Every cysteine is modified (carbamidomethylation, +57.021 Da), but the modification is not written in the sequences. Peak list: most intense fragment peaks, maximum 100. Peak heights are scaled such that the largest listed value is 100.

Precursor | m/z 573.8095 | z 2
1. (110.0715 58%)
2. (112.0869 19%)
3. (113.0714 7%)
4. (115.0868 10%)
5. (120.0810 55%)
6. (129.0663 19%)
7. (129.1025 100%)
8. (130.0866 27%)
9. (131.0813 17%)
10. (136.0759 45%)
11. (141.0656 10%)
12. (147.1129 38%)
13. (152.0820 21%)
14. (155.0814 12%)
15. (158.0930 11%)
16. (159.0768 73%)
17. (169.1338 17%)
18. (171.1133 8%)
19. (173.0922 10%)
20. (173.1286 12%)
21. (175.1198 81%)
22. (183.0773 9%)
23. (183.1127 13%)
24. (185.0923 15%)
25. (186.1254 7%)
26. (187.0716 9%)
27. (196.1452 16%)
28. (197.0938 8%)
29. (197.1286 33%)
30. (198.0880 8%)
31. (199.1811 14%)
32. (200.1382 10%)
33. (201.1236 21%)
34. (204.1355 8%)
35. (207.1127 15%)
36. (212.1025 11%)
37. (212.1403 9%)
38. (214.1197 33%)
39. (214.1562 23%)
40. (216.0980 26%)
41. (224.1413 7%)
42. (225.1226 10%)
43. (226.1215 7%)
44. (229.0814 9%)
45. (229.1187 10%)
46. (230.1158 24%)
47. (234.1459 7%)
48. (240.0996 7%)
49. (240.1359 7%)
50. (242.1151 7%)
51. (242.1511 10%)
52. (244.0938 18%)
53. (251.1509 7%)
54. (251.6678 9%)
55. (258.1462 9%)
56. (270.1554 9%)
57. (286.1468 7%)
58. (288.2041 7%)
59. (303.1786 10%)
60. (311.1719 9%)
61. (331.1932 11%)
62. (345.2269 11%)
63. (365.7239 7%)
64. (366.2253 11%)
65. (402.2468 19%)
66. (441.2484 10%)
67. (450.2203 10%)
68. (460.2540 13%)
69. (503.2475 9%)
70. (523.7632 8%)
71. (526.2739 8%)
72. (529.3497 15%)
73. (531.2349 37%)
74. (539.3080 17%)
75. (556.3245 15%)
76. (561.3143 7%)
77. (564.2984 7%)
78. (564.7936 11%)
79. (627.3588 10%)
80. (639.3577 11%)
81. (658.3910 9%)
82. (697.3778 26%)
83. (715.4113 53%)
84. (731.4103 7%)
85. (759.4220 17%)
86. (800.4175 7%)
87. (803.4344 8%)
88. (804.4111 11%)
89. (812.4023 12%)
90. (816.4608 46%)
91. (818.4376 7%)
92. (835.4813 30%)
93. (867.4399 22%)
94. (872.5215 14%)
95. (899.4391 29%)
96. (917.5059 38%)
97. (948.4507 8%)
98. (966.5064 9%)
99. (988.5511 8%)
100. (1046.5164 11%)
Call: TGATTGELLQR 0.99
Molecular formula: C47H83N15O18; Precursor mass error: +0.3 ppm; Protein match: Endothelin-2 (EDN2, P20800); Location: 136-146; Order taken from the database: T1-G2
Peak labels:
y(1) 175.1198
y(2) 303.1786
y(4) 529.3497
y(5) 658.3910
y(6) 715.4113
y(7) 816.4608
y(8) 917.5059
y(9) 988.5511
b(2) 159.0768
b(3) 230.1158
y(1)-NH3 158.0930
b(2)-H2O 141.0656
b(3)-H2O 212.1025
a(2) 131.0813
imm. R-NH3 112.0869

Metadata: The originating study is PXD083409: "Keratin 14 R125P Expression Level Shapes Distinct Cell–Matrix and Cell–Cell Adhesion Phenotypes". Taxon: Homo sapiens. Experimental condition: material: integrin adhesion complexes from keratinocytes; time: 72 h culture; extract: DTBP-crosslinked integrin adhesion complex isolation, in-gel trypsin digestion. Protein digestion was performed with trypsin. The mass spectrometer was Q Exactive HF.